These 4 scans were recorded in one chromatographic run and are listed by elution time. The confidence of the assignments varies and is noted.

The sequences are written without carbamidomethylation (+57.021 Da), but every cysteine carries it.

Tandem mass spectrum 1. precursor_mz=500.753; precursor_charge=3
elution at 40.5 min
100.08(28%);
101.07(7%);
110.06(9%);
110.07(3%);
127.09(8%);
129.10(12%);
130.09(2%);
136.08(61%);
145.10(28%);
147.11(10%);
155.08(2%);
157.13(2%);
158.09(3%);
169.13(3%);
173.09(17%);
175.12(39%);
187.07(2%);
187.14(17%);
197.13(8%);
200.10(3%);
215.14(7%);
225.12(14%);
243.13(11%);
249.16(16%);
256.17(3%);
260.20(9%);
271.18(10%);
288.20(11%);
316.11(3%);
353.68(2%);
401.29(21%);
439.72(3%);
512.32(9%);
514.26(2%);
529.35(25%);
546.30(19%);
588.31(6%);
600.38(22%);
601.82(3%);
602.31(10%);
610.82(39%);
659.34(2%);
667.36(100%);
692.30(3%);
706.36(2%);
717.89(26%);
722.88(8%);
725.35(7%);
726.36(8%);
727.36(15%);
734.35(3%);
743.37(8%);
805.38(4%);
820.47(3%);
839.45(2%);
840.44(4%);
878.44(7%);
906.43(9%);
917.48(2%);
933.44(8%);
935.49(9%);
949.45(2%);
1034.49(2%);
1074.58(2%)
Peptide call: no reliable match

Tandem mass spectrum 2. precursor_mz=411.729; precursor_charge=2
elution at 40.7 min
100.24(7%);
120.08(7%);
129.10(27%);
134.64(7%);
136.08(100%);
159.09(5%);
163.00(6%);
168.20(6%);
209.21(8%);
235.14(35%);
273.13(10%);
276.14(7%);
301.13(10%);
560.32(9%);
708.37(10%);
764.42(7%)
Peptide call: no peptide assigned

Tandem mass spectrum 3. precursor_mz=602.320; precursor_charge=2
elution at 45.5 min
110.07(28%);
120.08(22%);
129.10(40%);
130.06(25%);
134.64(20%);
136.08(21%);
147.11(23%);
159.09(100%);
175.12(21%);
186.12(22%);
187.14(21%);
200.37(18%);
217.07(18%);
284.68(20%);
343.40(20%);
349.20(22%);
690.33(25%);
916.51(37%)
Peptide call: unknown

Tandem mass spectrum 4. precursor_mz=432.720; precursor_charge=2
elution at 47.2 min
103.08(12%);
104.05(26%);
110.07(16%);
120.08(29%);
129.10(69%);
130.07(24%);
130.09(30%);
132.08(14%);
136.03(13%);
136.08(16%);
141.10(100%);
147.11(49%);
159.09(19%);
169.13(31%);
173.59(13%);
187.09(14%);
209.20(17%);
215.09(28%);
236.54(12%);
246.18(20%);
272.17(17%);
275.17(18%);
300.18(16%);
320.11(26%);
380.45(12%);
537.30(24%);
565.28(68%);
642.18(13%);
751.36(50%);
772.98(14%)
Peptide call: unassigned

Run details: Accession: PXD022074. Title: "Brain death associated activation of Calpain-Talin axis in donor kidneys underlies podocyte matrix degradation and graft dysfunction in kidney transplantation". The biological material was derived from Homo sapiens. The protein sample was treated with trypsin for digestion. These spectra were measured on Q Exactive HF.